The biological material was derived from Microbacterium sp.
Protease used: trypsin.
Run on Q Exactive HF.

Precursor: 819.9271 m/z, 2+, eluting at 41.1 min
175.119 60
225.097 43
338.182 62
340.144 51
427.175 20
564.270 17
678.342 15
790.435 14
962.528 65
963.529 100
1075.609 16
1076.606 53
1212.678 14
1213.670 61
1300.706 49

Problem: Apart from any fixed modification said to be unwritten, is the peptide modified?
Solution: Negative.

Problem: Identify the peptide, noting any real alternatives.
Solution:
* AMHSHITALLPEYR, 99%

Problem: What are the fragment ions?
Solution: 175.119 = y1; 225.097 = internal HS; 338.182 = y2; 340.144 = b3; 427.175 = b4; 564.270 = y4; 790.435 = y6; 962.528 = y8; 1075.609 = y9; 1212.678 = y10

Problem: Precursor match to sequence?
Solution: Theoretical m/z = 819.9247, thus error = +3.0 ppm.

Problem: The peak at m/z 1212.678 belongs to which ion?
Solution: The ion y10 accounts for m/z 1212.678: the last 10 residues (HITALLPEYR), charge 1+.

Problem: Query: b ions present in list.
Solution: b3 and b4.

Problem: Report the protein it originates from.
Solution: N-acetyltransferase domain-containing protein (MLI01_30640, A0A4Y4BBH0, Microbacterium maritypicum), residues 91 to 104; the same sequence is also encoded elsewhere (other genes: 2).